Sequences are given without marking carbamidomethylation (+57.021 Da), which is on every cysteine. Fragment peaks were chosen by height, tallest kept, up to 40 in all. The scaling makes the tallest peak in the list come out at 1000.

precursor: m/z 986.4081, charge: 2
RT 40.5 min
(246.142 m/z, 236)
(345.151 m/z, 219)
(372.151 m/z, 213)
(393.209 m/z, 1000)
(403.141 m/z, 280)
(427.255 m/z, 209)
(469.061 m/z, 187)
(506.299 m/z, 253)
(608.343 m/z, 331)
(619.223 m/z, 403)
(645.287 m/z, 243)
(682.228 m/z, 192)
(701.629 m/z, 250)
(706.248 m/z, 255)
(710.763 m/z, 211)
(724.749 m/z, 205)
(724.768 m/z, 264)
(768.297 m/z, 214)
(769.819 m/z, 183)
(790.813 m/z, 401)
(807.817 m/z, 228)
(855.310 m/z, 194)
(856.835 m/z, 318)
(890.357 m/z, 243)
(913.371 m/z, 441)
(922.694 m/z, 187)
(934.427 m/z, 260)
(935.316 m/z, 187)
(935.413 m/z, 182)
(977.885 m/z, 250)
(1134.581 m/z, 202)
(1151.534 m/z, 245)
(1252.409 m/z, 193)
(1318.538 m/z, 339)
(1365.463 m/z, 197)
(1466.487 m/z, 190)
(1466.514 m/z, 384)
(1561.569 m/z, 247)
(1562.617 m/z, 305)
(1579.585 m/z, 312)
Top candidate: TDADSESDNSDNNTIFVQ
Certainty: very strong
Modifications: none
Elemental formula: C78H118N22O38
Explained intensity: 39%
From protein: TATA-binding protein-associated factor 2N (TAF15, Q92804)
Species: Homo sapiens
Neutral mass: 1970.802 Da
Fragment annotation:
ion	m/z
y2	246.142
y3	393.209
y4	506.299
y10	1151.534
b4	403.141
b6	619.223
b7	706.248
b9	935.316
b13	1365.463
b14	1466.514
b15	1579.585
b15-H2O	1561.569
p-NH3++	977.885

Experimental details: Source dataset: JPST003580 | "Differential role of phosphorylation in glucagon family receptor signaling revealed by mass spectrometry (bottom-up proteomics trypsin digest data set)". The sample under study is from Homo sapiens. The study asks which C-terminal tail residues of glucagon-family class B1 GPCRs (GCGR, GIPR, GLP-1R) become phosphorylated after agonist stimulation. In this bottom-up dataset, HEK293-derived cells transiently expressing FLAG-tagged GCGR or GIPR were stimulated for 10 min with 1 µM native peptide agonist or DMSO vehicle. In a further GCGR experiment, cells were treated with a biotinylated agonist or antagonist and the receptor was enriched on streptavidin. Receptors were immunoprecipitated or enriched and digested with trypsin for phosphopeptide quantification. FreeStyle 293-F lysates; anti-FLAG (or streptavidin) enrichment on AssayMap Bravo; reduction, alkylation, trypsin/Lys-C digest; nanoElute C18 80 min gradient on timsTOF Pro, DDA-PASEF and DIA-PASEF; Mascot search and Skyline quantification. Recorded for this sample: strain: FreeStyle 293-F; material: cells; treatment: vehicle (DMSO); time: 10 min. The proteins underwent trypsin digestion.